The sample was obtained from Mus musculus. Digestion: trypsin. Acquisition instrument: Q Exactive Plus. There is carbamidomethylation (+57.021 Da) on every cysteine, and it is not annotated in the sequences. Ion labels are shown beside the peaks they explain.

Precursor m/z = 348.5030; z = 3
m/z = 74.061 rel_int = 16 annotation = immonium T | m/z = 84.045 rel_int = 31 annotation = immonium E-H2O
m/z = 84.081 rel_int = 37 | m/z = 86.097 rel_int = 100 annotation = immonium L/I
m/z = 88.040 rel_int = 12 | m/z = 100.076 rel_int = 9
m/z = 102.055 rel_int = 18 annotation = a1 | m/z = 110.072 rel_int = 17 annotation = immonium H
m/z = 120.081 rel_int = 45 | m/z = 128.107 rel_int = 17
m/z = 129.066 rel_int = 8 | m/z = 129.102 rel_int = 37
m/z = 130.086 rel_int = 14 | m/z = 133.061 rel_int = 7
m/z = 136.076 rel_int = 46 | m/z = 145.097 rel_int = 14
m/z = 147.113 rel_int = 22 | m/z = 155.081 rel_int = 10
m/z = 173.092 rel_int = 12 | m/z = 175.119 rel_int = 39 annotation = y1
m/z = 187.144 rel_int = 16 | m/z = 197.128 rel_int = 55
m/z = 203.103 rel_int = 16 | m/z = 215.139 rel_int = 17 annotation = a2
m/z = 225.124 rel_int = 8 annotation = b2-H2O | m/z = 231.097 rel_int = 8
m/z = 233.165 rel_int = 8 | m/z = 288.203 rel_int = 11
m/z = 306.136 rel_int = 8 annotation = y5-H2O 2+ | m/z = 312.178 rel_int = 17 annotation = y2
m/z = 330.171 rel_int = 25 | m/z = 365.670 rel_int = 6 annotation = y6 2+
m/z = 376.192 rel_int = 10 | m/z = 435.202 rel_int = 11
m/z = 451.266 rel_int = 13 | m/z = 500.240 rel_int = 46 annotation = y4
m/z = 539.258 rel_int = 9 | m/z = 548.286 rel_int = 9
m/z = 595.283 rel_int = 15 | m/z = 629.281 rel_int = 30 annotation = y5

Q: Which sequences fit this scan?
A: ELATEGMHR
Estimated confidence: 99%

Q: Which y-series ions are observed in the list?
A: y1, y2, y4, y5 and y6.

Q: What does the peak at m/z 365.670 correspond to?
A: Assignment for m/z 365.670: y6 2+, i.e. the last 6 residues (TEGMHR), charge 2+.

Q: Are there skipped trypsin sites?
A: There are none.

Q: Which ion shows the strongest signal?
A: The ion immonium L/I accounts for m/z 86.097: the immonium ion of leucine or isoleucine.